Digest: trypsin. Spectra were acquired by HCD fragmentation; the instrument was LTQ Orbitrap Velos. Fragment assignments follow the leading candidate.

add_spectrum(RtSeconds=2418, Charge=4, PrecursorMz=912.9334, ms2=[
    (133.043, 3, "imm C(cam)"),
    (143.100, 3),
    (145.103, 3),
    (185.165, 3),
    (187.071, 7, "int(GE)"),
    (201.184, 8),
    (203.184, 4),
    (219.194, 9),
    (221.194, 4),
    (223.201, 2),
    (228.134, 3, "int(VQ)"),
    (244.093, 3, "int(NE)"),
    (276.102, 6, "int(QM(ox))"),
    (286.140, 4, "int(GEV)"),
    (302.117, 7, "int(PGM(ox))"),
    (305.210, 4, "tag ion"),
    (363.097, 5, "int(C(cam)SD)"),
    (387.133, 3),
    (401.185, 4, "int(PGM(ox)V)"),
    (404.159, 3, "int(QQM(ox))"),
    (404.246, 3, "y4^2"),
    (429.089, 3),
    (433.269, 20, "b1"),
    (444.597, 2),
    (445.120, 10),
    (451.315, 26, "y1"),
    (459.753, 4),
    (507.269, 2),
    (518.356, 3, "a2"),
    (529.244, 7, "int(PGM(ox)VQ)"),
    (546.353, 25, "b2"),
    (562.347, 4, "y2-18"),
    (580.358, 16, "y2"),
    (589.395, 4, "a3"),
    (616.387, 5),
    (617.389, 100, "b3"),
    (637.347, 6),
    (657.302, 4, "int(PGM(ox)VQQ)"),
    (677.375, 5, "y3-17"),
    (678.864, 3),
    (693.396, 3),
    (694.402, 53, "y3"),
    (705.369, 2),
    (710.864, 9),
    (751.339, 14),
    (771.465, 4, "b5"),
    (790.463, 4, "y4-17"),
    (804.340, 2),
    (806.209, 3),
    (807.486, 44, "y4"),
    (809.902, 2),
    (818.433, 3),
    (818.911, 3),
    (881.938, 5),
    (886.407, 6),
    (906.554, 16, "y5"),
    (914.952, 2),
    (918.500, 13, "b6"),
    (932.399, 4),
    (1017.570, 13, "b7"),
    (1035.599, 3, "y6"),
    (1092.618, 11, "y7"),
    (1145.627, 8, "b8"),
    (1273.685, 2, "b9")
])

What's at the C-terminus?
K, that is, lysine.

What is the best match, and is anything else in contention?
(itraq8)-QLAPGM(ox)VQQM(ox)QSVC(cam)SDC(cam)NGEGEVINEK(itraq8)
Confidence: very high, 99%

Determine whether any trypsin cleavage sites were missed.
Missed sites: 0.

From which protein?
DnaJ homolog subfamily A member 2 (Dnaja2, O35824, Rattus norvegicus), residues 173 to 199.

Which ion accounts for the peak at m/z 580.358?
Assignment for m/z 580.358: y2, i.e. the last 2 residues (EK), charge 1+.

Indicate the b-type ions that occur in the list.
b1, b2, b3, b5, b6, b7, b8 and b9.